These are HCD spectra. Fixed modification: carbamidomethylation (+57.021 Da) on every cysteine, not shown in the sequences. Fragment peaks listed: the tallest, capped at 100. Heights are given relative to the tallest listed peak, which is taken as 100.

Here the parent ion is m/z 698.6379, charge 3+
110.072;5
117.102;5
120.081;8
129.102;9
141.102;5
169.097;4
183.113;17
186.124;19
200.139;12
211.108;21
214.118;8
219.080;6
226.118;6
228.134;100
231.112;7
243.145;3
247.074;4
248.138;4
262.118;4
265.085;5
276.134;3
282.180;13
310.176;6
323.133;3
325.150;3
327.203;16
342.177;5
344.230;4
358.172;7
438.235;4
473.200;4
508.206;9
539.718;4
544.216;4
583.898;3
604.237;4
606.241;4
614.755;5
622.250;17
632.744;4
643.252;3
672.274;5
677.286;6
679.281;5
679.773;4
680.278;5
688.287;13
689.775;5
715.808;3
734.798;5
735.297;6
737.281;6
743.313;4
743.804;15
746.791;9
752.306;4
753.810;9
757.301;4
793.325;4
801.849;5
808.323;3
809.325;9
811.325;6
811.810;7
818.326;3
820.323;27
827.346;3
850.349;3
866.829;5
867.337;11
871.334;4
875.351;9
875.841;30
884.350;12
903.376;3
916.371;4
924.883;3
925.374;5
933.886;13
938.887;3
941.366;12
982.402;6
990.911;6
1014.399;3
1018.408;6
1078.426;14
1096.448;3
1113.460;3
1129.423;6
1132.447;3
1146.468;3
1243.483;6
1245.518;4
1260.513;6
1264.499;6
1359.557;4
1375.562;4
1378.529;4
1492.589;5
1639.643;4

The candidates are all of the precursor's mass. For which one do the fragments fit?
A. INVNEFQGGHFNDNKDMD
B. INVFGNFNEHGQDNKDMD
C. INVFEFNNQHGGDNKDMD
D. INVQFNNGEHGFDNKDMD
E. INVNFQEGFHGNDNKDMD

(D)
Ion types: b and y; matched: 10 for A, 9 for B, 9 for C, 21 for D and 13 for E.

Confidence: confident, 99%
Fragment annotation:
110.07 → imm H
120.08 → imm F
186.12 → internal NV-CO
200.14 → a2
211.11 → b2-NH3
214.12 → internal NV
228.13 → b2
243.15 → internal NK
247.07 → y2-H2O
248.14 → internal QF-CO
262.12 → internal FN
265.09 → y2
276.13 → internal QF
310.18 → b3-NH3
327.20 → b3
342.18 → internal NVQ
358.17 → internal DNK
438.24 → b4-NH3
473.20 → internal DNKD
508.21 → y4
539.72 → y9^2
604.24 → y10^2
622.25 → y5
632.74 → y11^2
689.78 → y12^2
737.28 → y6
746.79 → y13^2
811.33 → y14-H2O^2
811.81 → y14-NH3^2
820.32 → y14^2
875.35 → y15-H2O^2
875.84 → y15-NH3^2
884.35 → y7
924.88 → y16-H2O^2
925.37 → y16-NH3^2
933.89 → y16^2
941.37 → y8
982.40 → y17-NH3^2
990.91 → y17^2
1078.43 → y9
1264.50 → y11
1378.53 → y12
1492.59 → y13
1639.64 → y14